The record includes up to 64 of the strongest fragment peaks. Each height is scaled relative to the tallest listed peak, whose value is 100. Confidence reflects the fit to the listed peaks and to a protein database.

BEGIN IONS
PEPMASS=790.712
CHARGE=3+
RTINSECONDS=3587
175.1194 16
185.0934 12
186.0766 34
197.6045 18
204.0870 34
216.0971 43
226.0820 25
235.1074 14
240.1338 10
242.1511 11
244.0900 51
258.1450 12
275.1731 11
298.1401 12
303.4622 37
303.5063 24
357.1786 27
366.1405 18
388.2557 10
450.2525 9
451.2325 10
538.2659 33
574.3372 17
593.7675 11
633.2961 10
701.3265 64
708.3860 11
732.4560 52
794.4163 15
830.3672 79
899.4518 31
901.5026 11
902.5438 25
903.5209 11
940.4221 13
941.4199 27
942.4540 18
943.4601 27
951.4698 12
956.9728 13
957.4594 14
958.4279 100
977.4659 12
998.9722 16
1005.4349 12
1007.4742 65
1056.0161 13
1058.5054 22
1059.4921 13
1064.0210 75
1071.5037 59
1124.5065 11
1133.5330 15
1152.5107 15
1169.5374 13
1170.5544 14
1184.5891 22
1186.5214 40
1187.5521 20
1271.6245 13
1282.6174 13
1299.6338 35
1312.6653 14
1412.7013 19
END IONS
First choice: NELTDDRVDQLLQEYSFER - very high
Formula: C101H156N28O38 | Theoretical neutral mass: 2369.1135 Da | Explained intensity: 59% | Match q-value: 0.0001 | Species: Drosophila melanogaster | Observed mass: 2369.114 Da
Peak annotations: y7 = 958.4279 | y6 = 830.3672 | y17^2 = 1064.0210 | y16^2 = 1007.4742 | y5 = 701.3265 | y8 = 1071.5037 | b2 = 244.0900 | a2 = 216.0971 | b10 = 1186.5214 | b11 = 1299.6338 | y4 = 538.2659 | y14^2 = 899.4518 | b8 = 943.4601 | b3 = 357.1786 | b2-H2O = 226.0820 | y9 = 1184.5891 | b12 = 1412.7013 | y1 = 175.1194 | y16-NH3^2 = 998.9722 | int SF = 235.1074 | y10 = 1312.6653 | y7-H2O = 940.4221 | a11 = 1271.6245 | y15^2 = 956.9728 | int QL = 242.1511 | b10^2 = 593.7675 | y3 = 451.2325

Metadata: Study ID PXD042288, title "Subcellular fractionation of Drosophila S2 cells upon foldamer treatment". The specimen is from Drosophila melanogaster. The study examines how synthetic foldamers that mimic double-stranded DNA affect the chromatin-bound proteome, with a focus on interference with the origin recognition complex. Drosophila cells were grown with 10 µM foldamer or without foldamer for 48 h, then separated into subcellular fractions for proteomic comparison. Sample conditions: material: cultured cells; medium: Schneider's Drosophila medium; time: 48 h. Proteins were cut into peptides with trypsin. Measured on Q Exactive HF (HCD).